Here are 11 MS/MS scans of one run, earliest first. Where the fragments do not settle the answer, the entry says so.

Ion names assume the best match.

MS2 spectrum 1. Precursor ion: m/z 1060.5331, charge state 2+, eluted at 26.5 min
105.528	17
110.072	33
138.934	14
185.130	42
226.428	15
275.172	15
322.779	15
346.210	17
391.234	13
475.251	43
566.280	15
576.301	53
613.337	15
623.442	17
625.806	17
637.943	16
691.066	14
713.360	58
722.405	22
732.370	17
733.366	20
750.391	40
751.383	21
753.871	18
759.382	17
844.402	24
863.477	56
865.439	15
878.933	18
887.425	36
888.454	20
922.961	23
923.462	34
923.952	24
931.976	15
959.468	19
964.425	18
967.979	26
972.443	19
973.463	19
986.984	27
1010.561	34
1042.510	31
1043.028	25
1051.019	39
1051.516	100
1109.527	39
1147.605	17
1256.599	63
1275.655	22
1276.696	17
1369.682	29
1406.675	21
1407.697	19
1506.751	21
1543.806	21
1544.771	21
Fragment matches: 275.17 (y2 +QK); 346.21 (y3 +A); 475.25 (y4 +E); 576.30 (y5 +T); 713.36 (y6 +H); 844.40 (y7 +M); 972.44 (y8 +Q); 1109.53 (y9 +H); 1256.60 (y10 +F); 1369.68 (y11 +L); 1506.75 (y12 +H); 753.87 (y12++); 967.98 (y16++); 185.13 (b2 +AL); 613.34 (b6); 750.39 (b7 +H); 863.48 (b8 +L); 1010.56 (b9 +F); 1147.61 (b10 +H); 1275.66 (b11 +Q); 1406.68 (b12 +M); 887.43 (b15++ +HTE); 922.96 (b16++ +A); 986.98 (b17++ +Q); 959.47 (y16-NH3++); 732.37 (b7-H2O); 733.37 (b7-NH3); 1051.02 (parent-H2O++); 1051.52 (parent-NH3++); 110.07 (immonium H); 923.46 (b16++ M+1)
Assignment: ALLNNSHLFHQMHTEAQK via the M+1 peak
ID confidence: confident
Chemical formula: C92H143N29O27S | Species: Saccharomyces cerevisiae

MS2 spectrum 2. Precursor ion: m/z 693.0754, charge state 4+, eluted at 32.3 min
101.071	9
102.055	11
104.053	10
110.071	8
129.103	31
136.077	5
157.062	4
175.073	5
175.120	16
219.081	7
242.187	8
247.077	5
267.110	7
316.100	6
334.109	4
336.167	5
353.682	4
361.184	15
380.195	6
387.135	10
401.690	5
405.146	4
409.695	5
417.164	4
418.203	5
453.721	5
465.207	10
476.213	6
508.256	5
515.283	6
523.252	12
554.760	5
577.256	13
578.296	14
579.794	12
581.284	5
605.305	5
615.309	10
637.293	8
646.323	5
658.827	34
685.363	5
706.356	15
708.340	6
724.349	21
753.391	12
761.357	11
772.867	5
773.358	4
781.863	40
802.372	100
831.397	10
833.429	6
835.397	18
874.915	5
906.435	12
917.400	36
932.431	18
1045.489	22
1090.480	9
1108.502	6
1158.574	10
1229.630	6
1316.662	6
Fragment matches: 175.12 (y1 +R); 361.18 (y3 +AD); 476.21 (y4 +D); 577.26 (y5 +T); 802.37 (y7 +PQ); 401.69 (y7++); 917.40 (y8 +D); 1045.49 (y9 +K); 523.25 (y9++); 1158.57 (y10 +L); 579.79 (y10++); 1229.63 (y11 +A); 615.31 (y11++); 1316.66 (y12 +S); 658.83 (y12++); 724.35 (y13++ +M); 781.86 (y14++ +D); 831.40 (y15++ +V); 874.92 (y16++ +S); 932.43 (y17++ +N(deam)); 336.17 (b3 +TPH); 465.21 (b4 +E); 578.30 (b5 +I); 706.36 (b6 +Q); 353.68 (b6++); 835.40 (b7 +E); 418.20 (b7++); 906.44 (b8 +A); 453.72 (b8++); 1108.50 (b10 +N(deam)S); 772.87 (y14-H2O++); 773.36 (y14-NH3++); 409.70 (b7-NH3++); 1090.48 (b10-H2O); 219.08 (int(MS)); 242.19 (int(LK)); 247.08 (int(DM)); 267.11 (int(HE)); 316.10 (int(DMS-H2O)); 334.11 (int(DMS)); 380.20 (int(HEI)); 405.15 (int(DMSA)); 417.16 (int(N(deam)SVD)); 508.26 (int(HEIQ)); 605.31 (int(PHEIQ)); 101.07 (immonium Q); 102.06 (immonium E); 104.05 (immonium M); 110.07 (immonium H)
Assignment: TPHEIQEAN(deam)SVDMSALKDPQTDADR
ID confidence: confident
Chemical formula: C113H181N33O46S | Species: Saccharomyces cerevisiae

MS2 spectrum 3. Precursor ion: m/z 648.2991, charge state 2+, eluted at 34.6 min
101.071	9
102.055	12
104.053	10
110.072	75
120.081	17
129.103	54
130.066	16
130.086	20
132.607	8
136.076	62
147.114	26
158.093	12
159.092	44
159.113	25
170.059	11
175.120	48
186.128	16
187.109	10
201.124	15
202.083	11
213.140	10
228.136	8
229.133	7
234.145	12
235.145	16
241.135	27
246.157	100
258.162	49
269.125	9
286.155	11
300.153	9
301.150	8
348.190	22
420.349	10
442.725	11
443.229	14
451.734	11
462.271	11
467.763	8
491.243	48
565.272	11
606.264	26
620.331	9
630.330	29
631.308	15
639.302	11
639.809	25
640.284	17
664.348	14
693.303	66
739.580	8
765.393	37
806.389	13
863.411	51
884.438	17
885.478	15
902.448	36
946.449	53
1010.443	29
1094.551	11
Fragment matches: 175.12 (y1 +R); 491.24 (y4 +GQM); 606.26 (y5 +N(deam)); 693.30 (y6 +S); 806.39 (y7 +L); 863.41 (y8 +G); 1010.44 (y9 +M(ox)); 286.16 (b2 +WV); 158.09 (y1-NH3); 946.45 (y9-CH4SO); 258.16 (a2); 639.30 (parent-H2O++); 101.07 (immonium Q); 104.05 (immonium M); 159.09 (immonium W)
Assignment: WVM(ox)GLSN(deam)GQMR
ID confidence: confident
Chemical formula: C54H86N16O17S2 | Species: Saccharomyces cerevisiae

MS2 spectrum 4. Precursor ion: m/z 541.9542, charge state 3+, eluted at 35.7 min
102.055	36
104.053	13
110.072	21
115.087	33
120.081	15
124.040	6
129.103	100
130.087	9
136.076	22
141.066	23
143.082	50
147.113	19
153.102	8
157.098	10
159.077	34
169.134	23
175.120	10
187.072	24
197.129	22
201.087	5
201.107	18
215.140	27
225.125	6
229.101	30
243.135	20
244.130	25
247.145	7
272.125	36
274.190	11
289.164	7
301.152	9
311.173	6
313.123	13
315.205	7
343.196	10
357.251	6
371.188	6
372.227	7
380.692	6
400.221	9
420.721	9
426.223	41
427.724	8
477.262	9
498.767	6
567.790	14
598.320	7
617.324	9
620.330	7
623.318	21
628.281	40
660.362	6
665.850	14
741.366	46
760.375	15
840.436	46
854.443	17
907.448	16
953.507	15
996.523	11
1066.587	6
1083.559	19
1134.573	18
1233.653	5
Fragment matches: 175.12 (y1 +R); 289.16 (y3 +GG); 426.22 (y4 +H); 628.28 (y6 +SN(deam)); 741.37 (y7 +L); 371.19 (y7++); 840.44 (y8 +V); 420.72 (y8++); 996.52 (y10 +GV); 498.77 (y10++); 1083.56 (y11 +S); 620.33 (y13++ +GV); 143.08 (b2 +AA); 272.13 (b3 +E); 115.09 (a2); 244.13 (a3); 301.15 (int(GVSG)); 343.20 (int(VSGV)); 102.06 (immonium E); 110.07 (immonium H)
Assignment: AAEIGVSGVVLSN(deam)HGGR
ID confidence: probable
Chemical formula: C68H114N22O24 | Species: Saccharomyces cerevisiae

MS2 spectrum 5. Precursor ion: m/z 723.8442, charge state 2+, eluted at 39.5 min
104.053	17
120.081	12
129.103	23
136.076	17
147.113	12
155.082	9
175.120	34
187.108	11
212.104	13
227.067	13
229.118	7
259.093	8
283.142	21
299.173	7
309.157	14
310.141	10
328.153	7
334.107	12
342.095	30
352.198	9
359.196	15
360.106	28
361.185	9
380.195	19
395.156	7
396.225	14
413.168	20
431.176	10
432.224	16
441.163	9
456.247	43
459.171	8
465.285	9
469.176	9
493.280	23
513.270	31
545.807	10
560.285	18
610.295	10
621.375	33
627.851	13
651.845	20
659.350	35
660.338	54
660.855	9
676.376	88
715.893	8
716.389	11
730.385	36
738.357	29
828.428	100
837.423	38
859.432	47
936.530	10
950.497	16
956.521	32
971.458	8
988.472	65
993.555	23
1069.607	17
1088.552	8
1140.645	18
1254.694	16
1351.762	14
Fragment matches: 175.12 (y1 +R); 610.30 (y5); 738.36 (y6 +Q); 837.42 (y7 +V); 334.11 (b3 +MSN(deam)); 104.05 (immonium M); 136.08 (immonium Y)
Assignment: MSN(deam)YLVQNYGTR
ID confidence: likely

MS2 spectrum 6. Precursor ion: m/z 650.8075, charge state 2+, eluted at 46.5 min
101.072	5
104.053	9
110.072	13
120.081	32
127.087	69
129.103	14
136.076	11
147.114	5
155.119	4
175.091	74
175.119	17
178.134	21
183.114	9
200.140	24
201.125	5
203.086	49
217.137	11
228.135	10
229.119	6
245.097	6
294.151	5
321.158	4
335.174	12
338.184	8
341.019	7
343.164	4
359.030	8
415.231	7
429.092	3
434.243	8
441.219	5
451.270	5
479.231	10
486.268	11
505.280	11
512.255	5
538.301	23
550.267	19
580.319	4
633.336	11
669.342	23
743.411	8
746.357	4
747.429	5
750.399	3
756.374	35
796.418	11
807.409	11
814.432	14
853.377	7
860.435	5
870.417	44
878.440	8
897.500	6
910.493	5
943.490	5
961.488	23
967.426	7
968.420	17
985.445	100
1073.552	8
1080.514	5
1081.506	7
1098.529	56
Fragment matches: 175.12 (y1 +R); 338.18 (y2 +Y); 451.27 (y3 +L); 538.30 (y4 +S); 669.34 (y5 +M); 335.17 (y5++); 756.37 (y6 +S); 870.42 (y7 +N); 985.45 (y8 +N(deam)); 1098.53 (y9 +L); 203.09 (b2 +AM); 321.16 (y2-NH3); 434.24 (y3-NH3); 967.43 (y8-H2O); 968.42 (y8-NH3); 1080.51 (y9-H2O); 1081.51 (y9-NH3); 175.09 (a2); 183.11 (int(SL-H2O)); 201.13 (int(SL)); 229.12 (int(LN(deam))); 343.16 (int(LN(deam)N)); 104.05 (immonium M); 136.08 (immonium Y)
Assignment: AMLN(deam)NSMSLYR
ID confidence: confident
Chemical formula: C54H89N15O18S2 | Species: Saccharomyces cerevisiae

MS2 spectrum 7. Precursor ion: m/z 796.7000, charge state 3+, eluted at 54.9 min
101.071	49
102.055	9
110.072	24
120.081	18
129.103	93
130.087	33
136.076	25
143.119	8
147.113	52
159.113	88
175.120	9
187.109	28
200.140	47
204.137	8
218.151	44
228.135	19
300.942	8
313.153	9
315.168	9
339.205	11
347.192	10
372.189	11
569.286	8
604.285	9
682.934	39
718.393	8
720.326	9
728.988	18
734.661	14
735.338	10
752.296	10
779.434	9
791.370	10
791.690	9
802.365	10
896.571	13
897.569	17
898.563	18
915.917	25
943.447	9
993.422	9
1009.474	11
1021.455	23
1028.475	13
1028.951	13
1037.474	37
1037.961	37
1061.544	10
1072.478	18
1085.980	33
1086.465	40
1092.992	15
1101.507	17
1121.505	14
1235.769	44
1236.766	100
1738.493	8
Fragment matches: 147.11 (y1 +K); 218.15 (y2 +A); 347.19 (y3 +E); 915.92 (y16++); 1037.47 (y18++ +GW); 1101.51 (y19++ +Q); 187.11 (b2 +SV); 315.17 (b3 +Q); 372.19 (b4 +G); 752.30 (b7 +WGD(na)); 1021.46 (b18++); 1085.98 (b19++ +E); 1121.51 (b20++ +A); 129.10 (y1-H2O); 130.09 (y1-NH3); 200.14 (y2-H2O); 1028.48 (y18-H2O++); 1028.95 (y18-NH3++); 1092.99 (y19-NH3++); 159.11 (a2); 101.07 (immonium Q); 102.06 (immonium E); 120.08 (immonium F)
Assignment: SVQGWGDTAQEFGREELEEAK, carrying a sodium ion in place of a proton (+21.982 Da) at an undetermined site
ID confidence: possible

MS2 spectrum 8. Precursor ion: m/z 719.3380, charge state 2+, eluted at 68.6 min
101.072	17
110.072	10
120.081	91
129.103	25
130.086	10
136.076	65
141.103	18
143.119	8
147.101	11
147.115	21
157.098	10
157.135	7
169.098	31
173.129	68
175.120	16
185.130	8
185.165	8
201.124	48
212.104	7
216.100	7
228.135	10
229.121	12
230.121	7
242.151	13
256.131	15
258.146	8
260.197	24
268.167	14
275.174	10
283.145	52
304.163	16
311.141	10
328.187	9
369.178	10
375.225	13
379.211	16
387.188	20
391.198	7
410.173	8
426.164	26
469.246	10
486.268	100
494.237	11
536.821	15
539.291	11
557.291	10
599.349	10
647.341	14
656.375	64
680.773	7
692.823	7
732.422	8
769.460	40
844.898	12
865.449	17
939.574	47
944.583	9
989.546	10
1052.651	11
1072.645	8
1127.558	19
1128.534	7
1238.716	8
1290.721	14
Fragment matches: 147.12 (y1 +K); 260.20 (y2 +L); 375.23 (y3 +N(deam)); 647.34 (y6 +GSQ); 865.45 (y8 +FA); 1127.56 (y10 +DF); 311.14 (b2 +FY); 426.16 (b3 +D); 129.10 (y1-H2O); 130.09 (y1-NH3); 486.27 (y4-NH3); 283.15 (a2); 216.10 (int(AGS)); 410.17 (int(DFF)); 101.07 (immonium Q); 120.08 (immonium F); 136.08 (immonium Y)
Assignment: FYDFFAGSQN(deam)LK
ID confidence: confident
Chemical formula: C69H92N14O20 | Species: Saccharomyces cerevisiae

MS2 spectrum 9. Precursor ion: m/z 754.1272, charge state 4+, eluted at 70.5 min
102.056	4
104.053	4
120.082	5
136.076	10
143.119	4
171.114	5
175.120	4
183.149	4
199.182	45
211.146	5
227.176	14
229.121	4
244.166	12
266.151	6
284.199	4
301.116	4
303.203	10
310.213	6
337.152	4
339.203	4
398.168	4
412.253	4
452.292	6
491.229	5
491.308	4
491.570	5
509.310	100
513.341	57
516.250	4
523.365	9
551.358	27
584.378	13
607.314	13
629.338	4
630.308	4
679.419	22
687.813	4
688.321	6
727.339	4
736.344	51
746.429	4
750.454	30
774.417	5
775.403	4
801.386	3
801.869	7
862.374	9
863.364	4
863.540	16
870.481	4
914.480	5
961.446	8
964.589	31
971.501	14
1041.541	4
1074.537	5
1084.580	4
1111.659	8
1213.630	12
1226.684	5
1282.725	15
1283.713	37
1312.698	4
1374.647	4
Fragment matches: 175.12 (y1 +R); 862.37 (y7); 961.45 (y8 +V); 1074.54 (y9 +I); 630.31 (y11++ +GQ); 1374.65 (y12 +N(deam)); 687.81 (y12++); 736.34 (y13++ +P); 491.23 (y13+++); 801.87 (y14++ +M); 801.39 (b8); 914.48 (b9 +L); 971.50 (b10 +G); 1084.58 (b11 +L); 1213.63 (b12 +E); 607.31 (b12++); 1312.70 (b13 +V); 727.34 (y13-H2O++); 284.20 (int(LGL)); 301.12 (int(N(deam)GQ)); 398.17 (int(PN(deam)GQ)); 102.06 (immonium E); 104.05 (immonium M); 136.08 (immonium Y)
Assignment: YGSLHGSVLGLEVVMPN(deam)GQIVNSMHSMR
ID confidence: confident
Chemical formula: C129H209N37O40S3 | Species: Saccharomyces cerevisiae

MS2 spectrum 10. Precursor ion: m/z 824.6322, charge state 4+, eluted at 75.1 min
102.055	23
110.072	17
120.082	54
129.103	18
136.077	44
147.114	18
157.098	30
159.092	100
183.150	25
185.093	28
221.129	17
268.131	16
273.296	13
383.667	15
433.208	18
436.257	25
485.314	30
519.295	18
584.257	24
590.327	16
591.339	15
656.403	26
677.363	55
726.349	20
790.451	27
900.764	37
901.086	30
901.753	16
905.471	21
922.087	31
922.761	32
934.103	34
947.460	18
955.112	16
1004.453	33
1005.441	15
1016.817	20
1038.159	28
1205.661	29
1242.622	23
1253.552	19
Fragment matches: 519.30 (y5); 590.33 (y6 +A); 677.36 (y7 +S); 790.45 (y8 +I); 905.47 (y9 +D); 922.09 (y27+++); 955.11 (y28+++ +V); 185.09 (b2 +SP); 433.21 (b4 +TF); 1253.55 (b24++); 268.13 (b3-H2O); 157.10 (a2); 102.06 (immonium E); 110.07 (immonium H); 120.08 (immonium F); 136.08 (immonium Y)
Assignment: SPTFVGDLTM(ox)AHEGIVGGAEFGYDISAGSISR + a calcium ion in place of two protons (+37.947 Da) (site open)
ID confidence: possible

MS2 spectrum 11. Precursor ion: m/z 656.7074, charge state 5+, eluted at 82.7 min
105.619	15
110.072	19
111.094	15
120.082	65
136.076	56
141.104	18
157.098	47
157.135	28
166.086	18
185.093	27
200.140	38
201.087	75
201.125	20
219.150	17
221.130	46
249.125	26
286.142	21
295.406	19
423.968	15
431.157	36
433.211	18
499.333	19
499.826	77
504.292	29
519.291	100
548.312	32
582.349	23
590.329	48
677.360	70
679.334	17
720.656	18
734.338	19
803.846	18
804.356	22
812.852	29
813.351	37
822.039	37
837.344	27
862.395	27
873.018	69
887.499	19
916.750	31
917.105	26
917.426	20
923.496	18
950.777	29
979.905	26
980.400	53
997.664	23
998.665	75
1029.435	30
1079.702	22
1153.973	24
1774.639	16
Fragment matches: 519.29 (y5); 590.33 (y6 +A); 677.36 (y7 +S); 812.85 (y16++); 862.40 (y17++ +V); 720.66 (y21+++); 916.75 (y27+++); 185.09 (b2 +SP); 286.14 (b3 +T); 433.21 (b4 +F); 803.85 (y16-H2O++); 157.10 (a2); 110.07 (immonium H); 120.08 (immonium F); 136.08 (immonium Y); 813.35 (y16++ M+1)
Assignment: SPTFVGDLTMAHEGIVGGAEFGYDISAGSISR + a calcium ion in place of two protons (+37.947 Da) (site open)
ID confidence: possible

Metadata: Sample source (organism): Saccharomyces cerevisiae. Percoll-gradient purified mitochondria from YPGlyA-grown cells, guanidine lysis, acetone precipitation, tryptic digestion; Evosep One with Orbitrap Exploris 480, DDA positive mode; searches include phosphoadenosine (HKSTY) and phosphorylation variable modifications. The sample: material: mitochondria; genotype: wild type; method: Orbitrap Exploris 480, DDA positive mode. Digest: trypsin. MS2 fragmentation method: HCD.